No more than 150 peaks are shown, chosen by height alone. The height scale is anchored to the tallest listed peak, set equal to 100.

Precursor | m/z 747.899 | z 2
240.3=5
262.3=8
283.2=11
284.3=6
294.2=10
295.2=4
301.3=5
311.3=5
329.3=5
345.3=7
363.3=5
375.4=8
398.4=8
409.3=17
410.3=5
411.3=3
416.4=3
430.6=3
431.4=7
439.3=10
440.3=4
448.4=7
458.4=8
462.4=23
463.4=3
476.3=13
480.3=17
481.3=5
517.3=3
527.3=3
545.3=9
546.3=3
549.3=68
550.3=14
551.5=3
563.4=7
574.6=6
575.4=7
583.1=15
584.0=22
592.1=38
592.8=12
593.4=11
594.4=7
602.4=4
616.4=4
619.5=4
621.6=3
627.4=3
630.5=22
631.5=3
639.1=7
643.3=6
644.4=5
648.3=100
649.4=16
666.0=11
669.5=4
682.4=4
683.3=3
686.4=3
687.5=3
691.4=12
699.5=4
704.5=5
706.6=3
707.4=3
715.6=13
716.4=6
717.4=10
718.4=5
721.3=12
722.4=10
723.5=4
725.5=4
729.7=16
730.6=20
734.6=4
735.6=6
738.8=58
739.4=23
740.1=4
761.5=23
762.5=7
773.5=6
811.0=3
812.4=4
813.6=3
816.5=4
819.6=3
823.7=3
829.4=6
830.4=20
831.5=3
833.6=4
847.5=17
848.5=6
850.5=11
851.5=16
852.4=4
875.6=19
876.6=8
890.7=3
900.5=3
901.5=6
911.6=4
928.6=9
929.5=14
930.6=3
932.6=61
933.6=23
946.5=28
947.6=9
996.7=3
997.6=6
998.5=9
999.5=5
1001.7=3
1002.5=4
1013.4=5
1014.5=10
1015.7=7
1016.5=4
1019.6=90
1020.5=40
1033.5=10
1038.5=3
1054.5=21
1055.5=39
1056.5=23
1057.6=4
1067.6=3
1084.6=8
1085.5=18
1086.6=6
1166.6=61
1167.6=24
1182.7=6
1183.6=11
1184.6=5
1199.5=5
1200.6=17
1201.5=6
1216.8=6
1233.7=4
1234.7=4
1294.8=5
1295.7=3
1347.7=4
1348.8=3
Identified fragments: 262.3 [y2 +SR] | 375.4 [y3 +L] | 462.4 [y4 +S] | 549.3 [y5 +S] | 648.3 [y6 +V] | 761.5 [y7 +I] | 875.6 [y8 +N] | 932.6 [y9 +G] | 1019.6 [y10 +S] | 1166.6 [y11 +F] | 584.0 [y11²⁺] | 1294.8 [y13 +GA] | 691.4 [y14²⁺ +S] | 476.3 [b5] | 563.4 [b6 +S] | 847.5 [b9 +GNI] | 946.5 [b10 +V] | 1033.5 [b11 +S] | 1233.7 [b13 +SL] | 630.5 [y6-H2O] | 1002.5 [y10-NH3] | 311.3 [b4-H2O] | 545.3 [b6-H2O] | 602.4 [b7-H2O] | 717.4 [b8-NH3] | 830.4 [b9-NH3] | 928.6 [b10-H2O] | 929.5 [b10-NH3] | 301.3 [a4] | 448.4 [a5] | 738.8 [parent-H2O²⁺] | 463.4 [y4 iso1] | 546.3 [b6-H2O iso1] | 550.3 [y5 iso1] | 649.4 [y6 iso1] | 718.4 [b8-NH3 iso1] | 762.5 [y7 iso1] | 831.5 [b9-NH3 iso1] | 848.5 [b9 iso1] | 876.6 [y8 iso1] | 930.6 [b10-NH3 iso1] | 933.6 [y9 iso1] | 947.6 [b10 iso1] | 1020.5 [y10 iso1] | 1167.6 [y11 iso1] | 1295.7 [y13 iso1]
Sequences that fit:
- LSGAFSGNIVSSLSR | near certain, 99%
PTMs: none | Theoretical neutral mass: 1493.7838 Da | Backbone bonds with an ion: 12 of 14

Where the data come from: The study's record names Bathymodiolus thermophilus and Bathymodiolus azoricus. Sample details: material: gill tissue. Digest: trypsin. Expect fragment mass errors of up to 0.5 m/z.